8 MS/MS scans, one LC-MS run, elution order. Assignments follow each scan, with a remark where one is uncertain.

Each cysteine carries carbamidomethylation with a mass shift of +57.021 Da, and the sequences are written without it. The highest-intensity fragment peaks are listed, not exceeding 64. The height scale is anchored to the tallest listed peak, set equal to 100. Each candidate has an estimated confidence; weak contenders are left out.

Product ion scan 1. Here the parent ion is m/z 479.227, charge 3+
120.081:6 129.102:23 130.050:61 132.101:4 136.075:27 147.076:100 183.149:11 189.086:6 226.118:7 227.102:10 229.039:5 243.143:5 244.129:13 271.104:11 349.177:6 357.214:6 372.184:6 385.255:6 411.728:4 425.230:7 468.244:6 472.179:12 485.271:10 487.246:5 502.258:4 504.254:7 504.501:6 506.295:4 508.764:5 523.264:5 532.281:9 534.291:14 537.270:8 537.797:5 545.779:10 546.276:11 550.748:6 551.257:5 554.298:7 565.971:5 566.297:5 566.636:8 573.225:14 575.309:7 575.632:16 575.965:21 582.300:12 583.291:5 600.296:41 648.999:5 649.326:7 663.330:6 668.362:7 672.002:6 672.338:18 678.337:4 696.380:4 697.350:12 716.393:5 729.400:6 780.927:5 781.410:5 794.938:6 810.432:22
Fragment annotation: 136.075 [imm Y]; 573.225 [y6]; 534.291 [b4]; 472.179 [y5]; 271.104 [y2]; 583.291 [b11^2+]; 716.393 [b6-H2O]; 506.295 [a4]; 502.258 [b9-H2O^2+]
Rank 1: KYELISETGGSHD [0.90]

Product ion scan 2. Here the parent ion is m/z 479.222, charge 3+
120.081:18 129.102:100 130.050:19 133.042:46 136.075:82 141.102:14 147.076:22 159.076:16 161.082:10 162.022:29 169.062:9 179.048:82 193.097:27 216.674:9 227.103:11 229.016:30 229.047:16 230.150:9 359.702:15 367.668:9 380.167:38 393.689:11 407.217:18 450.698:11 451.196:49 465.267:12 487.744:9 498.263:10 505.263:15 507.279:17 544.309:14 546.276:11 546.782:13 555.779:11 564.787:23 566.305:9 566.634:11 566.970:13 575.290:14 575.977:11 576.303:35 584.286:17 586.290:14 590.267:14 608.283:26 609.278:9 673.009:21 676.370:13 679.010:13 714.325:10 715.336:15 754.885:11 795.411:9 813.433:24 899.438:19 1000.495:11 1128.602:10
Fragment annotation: 179.048 [y1]; 133.042 [imm C(cam)]; 813.433 [b7]; 564.787 [b10^2+]; 120.081 [imm F]; 407.217 [b7^2+]; 507.279 [b9^2+]; 676.370 [b6]; 555.779 [b10-H2O^2+]; 498.263 [b9-H2O^2+]; 795.411 [b7-H2O]; 230.150 [b2]
Rank 1: KTVFAEHISDEC [0.99]

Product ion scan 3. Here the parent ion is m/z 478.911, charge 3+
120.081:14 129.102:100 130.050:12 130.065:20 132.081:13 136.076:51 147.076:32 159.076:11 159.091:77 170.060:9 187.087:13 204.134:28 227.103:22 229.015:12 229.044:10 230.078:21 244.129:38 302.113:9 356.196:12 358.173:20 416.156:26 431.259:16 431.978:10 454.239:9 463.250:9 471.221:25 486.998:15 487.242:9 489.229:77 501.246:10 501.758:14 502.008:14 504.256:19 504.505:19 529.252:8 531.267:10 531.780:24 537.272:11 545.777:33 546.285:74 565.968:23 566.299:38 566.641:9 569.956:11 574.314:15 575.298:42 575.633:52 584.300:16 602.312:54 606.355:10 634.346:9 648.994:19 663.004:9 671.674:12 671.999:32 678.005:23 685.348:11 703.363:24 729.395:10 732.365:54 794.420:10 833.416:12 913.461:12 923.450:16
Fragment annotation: 159.091 [imm W]; 489.229 [b5]; 546.285 [y5]; 732.365 [y6]; 602.312 [b6]; 204.134 [y2]; 416.156 [int. WDN]; 471.221 [b5-H2O]; 703.363 [b7]; 358.173 [y6-NH3^2+]; 431.259 [y4]; 584.300 [b6-H2O]; 574.314 [a6]; 356.196 [b4-H2O]; 833.416 [y7]; 685.348 [b7-H2O]; 531.267 [y9^2+]; 529.252 [y5-NH3]
Rank 1: KSASDLTWDNLKG [0.99]

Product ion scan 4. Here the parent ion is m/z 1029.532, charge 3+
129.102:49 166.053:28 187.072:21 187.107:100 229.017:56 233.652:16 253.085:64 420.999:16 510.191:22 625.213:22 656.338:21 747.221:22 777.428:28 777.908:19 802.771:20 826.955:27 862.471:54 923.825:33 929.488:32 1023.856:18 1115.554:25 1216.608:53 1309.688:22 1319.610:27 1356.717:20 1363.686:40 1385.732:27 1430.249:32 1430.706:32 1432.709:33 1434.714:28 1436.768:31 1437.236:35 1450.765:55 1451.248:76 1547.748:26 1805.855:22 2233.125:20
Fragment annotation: 187.107 [y2]; 1450.765 [b28^2+]; 862.471 [b17^2+]; 1216.608 [y12]; 1363.686 [y13]; 929.488 [y9]; 1436.768 [b14-H2O]; 777.428 [b15^2+]; 1434.714 [y14]; 826.955 [b16^2+]; 1115.554 [y11]; 187.072 [int. EG]; 1356.717 [b26^2+]; 1023.856 [prec-NH3^3+]
Rank 1: KVLENAEGARTTPSVVAFTADGERLVGMPA [0.90]

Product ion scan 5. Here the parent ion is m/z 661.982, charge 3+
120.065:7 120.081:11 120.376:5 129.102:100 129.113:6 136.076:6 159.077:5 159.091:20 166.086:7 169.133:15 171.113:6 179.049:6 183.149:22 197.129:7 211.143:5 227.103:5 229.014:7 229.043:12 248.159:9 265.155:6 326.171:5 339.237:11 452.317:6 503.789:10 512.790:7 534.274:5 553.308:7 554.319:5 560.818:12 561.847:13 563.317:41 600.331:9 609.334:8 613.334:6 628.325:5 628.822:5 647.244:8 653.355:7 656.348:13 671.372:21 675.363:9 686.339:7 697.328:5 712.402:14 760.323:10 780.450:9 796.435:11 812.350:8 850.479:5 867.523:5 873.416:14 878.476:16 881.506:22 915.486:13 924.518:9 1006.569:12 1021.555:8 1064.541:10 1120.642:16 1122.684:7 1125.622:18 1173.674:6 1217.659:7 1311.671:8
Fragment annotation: 159.091 [imm W]; 873.416 [b7]; 760.323 [b6]; 812.350 [y6]; 647.244 [b5]; 179.049 [y1]; 136.076 [imm Y]; 534.274 [y4]; 697.328 [y5]
Rank 1: KCDENILWLDYKNIC [0.90]

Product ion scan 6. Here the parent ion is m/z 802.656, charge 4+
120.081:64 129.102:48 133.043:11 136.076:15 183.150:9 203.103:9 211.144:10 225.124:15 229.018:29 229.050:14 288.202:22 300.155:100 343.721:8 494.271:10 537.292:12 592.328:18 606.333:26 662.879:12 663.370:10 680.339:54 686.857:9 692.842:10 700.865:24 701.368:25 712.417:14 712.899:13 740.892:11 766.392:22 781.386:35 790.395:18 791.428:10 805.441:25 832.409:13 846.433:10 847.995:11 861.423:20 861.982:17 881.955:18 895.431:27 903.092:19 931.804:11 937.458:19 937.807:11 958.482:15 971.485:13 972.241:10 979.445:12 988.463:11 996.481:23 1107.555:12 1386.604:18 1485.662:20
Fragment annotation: 300.155 [b3]; 680.339 [y6]; 781.386 [y7]; 895.431 [y8]; 805.441 [b15^2+]; 996.481 [y9]; 1485.662 [y13]; 1386.604 [y12]; 861.982 [b16^2+]; 225.124 [b2-H2O]; 136.076 [imm Y]; 979.445 [y9-NH3]; 537.292 [b15^3+]; 133.043 [imm C(cam)]; 988.463 [y18-NH3^2+]; 494.271 [y4]
Rank 1: [Acetyl]-SIGVPIKVLHEAEGHIVTCETNTGEVYRG [0.90]

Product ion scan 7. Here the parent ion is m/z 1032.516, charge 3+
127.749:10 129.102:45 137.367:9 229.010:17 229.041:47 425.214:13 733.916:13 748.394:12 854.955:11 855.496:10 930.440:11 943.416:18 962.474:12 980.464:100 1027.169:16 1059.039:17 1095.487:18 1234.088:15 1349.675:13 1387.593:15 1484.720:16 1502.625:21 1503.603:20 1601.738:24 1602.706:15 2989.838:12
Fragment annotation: 980.464 [y8]; 1502.625 [y12]; 943.416 [y15^2+]; 1095.487 [y9]; 1387.593 [y11]; 425.214 [y3]
Rank 1: KSALTIQLIQNHFVDEYDPTIEDSYR [0.60]

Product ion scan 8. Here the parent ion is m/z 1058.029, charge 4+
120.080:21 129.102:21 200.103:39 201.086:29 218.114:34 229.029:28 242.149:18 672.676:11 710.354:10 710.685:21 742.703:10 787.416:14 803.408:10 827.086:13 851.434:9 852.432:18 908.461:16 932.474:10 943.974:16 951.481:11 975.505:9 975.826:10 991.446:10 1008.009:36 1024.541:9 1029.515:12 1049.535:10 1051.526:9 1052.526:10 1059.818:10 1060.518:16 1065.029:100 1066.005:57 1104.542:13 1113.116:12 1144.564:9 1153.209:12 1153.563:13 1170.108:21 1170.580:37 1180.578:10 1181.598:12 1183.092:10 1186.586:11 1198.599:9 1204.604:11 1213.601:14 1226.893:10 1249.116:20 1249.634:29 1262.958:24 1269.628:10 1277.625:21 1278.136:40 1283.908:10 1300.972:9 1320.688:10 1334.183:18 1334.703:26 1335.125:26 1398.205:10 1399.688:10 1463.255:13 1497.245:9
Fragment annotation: 1065.029 [b18^2+]; 1278.136 [b23^2+ M+1]; 200.103 [y2-H2O]; 1008.009 [b17^2+]; 218.114 [y2]; 201.086 [y2-NH3]; 1170.108 [b20^2+]; 1277.625 [b23^2+]; 710.685 [b18^3+ M+1]; 1249.116 [b22^2+]; 1334.183 [b24^2+]; 242.149 [int. AGL]; 908.461 [b15^2+]; 943.974 [b16^2+]; 1213.601 [b21^2+]; 1104.542 [b19-H2O^2+]; 951.481 [b26^3+]; 1186.586 [b32^3+]; 1204.604 [b21-H2O^2+]; 1398.205 [b25^2+]; 742.703 [b19^3+]; 710.354 [b18^3+]; 932.474 [b25^3+]
Rank 1: KRLTELETAVRCDQDAQNPLSAGLQGACLMETVELLQA [0.90]

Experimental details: The sample analysed here came from Homo sapiens. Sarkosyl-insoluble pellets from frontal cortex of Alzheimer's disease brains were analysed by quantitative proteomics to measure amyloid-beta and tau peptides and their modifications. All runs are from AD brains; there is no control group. 1% sarkosyl extraction of frontal cortex, 100,000g pellet, trypsin or Lys-N digestion, stable isotope labelled standards, label-free LC-MS/MS on Orbitrap. Digest: Lys-N. Which instrument and fragmentation? Orbitrap Eclipse and HCD.